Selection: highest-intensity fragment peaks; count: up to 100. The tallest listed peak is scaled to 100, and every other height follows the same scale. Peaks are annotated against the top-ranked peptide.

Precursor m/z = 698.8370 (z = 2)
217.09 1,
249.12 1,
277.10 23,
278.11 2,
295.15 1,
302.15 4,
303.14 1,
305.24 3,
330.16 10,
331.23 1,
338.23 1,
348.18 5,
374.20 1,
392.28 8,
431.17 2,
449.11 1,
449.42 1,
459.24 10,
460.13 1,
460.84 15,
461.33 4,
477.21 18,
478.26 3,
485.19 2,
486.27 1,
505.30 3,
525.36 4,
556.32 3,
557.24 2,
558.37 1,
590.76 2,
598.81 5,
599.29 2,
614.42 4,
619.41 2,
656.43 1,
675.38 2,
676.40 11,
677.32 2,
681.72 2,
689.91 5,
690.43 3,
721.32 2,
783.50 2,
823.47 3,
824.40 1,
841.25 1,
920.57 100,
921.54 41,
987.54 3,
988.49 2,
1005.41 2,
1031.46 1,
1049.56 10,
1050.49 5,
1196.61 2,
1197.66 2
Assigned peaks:
* 305.24 = y(3) +SAK
* 392.28 = y(4) +S
* 505.30 = y(5) +I
* 676.40 = y(7) +GN
* 823.47 = y(8) +F
* 920.57 = y(9) +P
* 460.84 = y(9)++
* 1049.56 = y(10) +E
* 525.36 = y(10)++
* 1196.61 = y(11) +F
* 598.81 = y(11)++
* 348.18 = b(3) +EAF
* 477.21 = b(4) +E
* 721.32 = b(6) +PF
* 330.16 = b(3)-H2O
* 459.24 = b(4)-H2O
* 556.32 = b(5)-H2O
* 987.54 = b(9)-H2O
* 689.91 = precursor-H2O++
* 460.13 = b(4)-H2O iso1
* 478.26 = b(4) iso1
* 677.32 = y(7) iso1
* 824.40 = y(8) iso1
* 921.54 = y(9) iso1
* 1050.49 = y(10) iso1
* 1197.66 = y(11) iso1
Best hit: EAFEPFGNISSAK, almost certain
PTMs: none; Molecular formula: C63H93N15O21; Error: -5.4 ppm; Intensity explained: 78%; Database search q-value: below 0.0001; Species: Prymnesium parvum; Measured neutral mass: 1395.659 Da

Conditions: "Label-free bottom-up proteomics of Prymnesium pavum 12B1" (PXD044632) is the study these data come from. Derived from Prymnesium parvum. Conditions of this sample: strain: 12B1; material: lyophilized cell pellet; extract: tryptic peptides (urea/SDS lysate). For digestion, trypsin was used. Peptides were fragmented with CID and the spectra were recorded on Orbitrap Fusion. Fragment m/z values are accurate only to about 0.5.